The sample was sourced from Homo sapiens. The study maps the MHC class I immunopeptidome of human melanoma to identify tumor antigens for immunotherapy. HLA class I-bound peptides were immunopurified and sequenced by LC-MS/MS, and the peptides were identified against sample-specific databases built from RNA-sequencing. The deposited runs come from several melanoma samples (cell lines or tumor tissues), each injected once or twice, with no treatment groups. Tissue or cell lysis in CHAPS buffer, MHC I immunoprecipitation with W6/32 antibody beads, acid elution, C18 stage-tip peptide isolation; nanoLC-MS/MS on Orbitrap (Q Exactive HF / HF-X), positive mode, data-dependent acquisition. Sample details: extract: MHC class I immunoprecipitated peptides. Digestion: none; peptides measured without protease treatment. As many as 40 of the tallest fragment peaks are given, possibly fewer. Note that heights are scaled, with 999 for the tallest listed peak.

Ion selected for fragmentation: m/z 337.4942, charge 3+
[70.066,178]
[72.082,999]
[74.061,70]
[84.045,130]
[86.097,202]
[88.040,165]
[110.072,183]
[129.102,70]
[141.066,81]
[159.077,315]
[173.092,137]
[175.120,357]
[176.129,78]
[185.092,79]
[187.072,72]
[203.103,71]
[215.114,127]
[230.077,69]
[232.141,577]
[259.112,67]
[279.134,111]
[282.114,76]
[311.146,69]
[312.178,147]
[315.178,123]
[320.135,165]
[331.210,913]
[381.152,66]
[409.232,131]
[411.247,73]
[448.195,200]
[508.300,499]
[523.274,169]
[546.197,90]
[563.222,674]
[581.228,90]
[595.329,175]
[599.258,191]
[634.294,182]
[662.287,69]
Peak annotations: 70.07 is immonium P, 72.08 is immonium V, 88.04 is a1, 110.07 is immonium H, 159.08 is a2, 175.12 is y1, 187.07 is b2, 312.18 is y2, 411.25 is y3, 508.30 is y4, 595.33 is y5
Assignment: DANDSPVHR
ID confidence: 0.99
Molecular formula: C40H63N15O16
Share of listed intensity explained: 38%
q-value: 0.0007
Protein: Unconventional myosin-IXb (MYO9B, Q13459)
Residues: 79-87
Residues whose order the peaks leave open: D1-A2, N3-D4